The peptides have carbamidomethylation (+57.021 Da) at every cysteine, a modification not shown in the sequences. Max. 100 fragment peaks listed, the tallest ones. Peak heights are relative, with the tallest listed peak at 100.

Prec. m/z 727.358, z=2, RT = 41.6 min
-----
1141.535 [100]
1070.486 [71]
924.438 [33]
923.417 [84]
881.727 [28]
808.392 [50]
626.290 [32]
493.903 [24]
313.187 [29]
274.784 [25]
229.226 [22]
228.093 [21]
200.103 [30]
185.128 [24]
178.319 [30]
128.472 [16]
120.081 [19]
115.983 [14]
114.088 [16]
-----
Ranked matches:
1. LAQAFDSQAEAFR, 0.90
PTMs: none; Molecular formula: C64H96N18O21; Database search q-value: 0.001; Protein: Peroxisomal membrane protein PEX14 (P0482C06.3-1, A0A8J8XXN4); Organism: Oryza sativa
Ions assigned:
| m/z | ion |
|---|---|
| 120.081 | imm(F) |
| 185.128 | b2 |
| 200.103 | internal-AQ |
| 313.187 | b3 |
| 626.290 | y11-H2O++ |
| 808.392 | y7 |
| 923.417 | y8 |
| 1070.486 | y9 |
| 1141.535 | y10 |

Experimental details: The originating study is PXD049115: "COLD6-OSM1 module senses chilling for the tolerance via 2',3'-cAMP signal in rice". The sample is from Oryza sativa. Experimental condition: material: seedling; genotype: COLD6ind-GFP transgenic; treatment: chilling 4 °C; time: 1 h chilling, three-leaf stage; extract: anti-GFP co-immunoprecipitation. Digestion of the proteins employed trypsin. MS/MS on Orbitrap Fusion Lumos, fragmentation by HCD.